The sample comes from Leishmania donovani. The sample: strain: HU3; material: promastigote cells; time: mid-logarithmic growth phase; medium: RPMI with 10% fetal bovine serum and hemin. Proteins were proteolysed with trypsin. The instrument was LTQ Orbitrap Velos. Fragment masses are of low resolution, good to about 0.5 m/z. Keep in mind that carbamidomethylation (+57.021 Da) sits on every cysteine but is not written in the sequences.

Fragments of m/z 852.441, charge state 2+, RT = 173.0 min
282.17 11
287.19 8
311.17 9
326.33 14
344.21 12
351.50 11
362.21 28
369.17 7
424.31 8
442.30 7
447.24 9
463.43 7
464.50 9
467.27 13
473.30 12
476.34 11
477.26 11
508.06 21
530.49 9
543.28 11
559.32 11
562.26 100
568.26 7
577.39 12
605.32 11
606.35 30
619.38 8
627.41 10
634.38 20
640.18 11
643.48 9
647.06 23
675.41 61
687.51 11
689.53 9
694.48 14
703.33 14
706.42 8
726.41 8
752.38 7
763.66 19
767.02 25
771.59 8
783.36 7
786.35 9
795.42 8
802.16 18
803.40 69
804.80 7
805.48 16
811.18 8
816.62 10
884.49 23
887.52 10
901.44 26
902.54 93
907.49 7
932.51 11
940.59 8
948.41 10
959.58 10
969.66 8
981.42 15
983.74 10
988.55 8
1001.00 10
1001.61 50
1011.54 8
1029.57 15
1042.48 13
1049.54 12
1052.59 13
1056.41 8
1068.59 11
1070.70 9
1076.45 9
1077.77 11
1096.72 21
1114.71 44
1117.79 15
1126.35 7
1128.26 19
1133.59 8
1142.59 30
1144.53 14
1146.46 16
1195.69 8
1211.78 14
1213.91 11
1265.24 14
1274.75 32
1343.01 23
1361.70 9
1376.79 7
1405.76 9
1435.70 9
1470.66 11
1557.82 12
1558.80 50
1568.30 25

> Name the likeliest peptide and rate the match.
DNISCLVVQLAEGASK
Estimated probability: 99%
Other candidates: none

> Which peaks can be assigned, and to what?
362.21 is y4; 562.26 is y6; 675.41 is y7; 803.40 is y8; 902.54 is y9; 1001.61 is y10; 1114.71 is y11; 1274.75 is y12; 1361.70 is y13; 703.33 is b6; 901.44 is b8; 1029.57 is b9; 1142.59 is b10; 1470.66 is b14; 1557.82 is b15; 287.19 is y3-H2O; 344.21 is y4-H2O; 473.30 is y5-H2O; 1011.54 is b9-H2O; 1195.69 is b11-H2O; 884.49 is y9-H2O or b8-NH3

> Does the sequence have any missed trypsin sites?
None were missed.

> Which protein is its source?
Phosphatase 2C, putative (CGC21_35005, A0A3Q8IFG7), residues 264 to 279; the same sequence is also encoded elsewhere (other genes: 1).

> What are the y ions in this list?
y4, y6, y7, y8, y9, y10, y11, y12 and y13.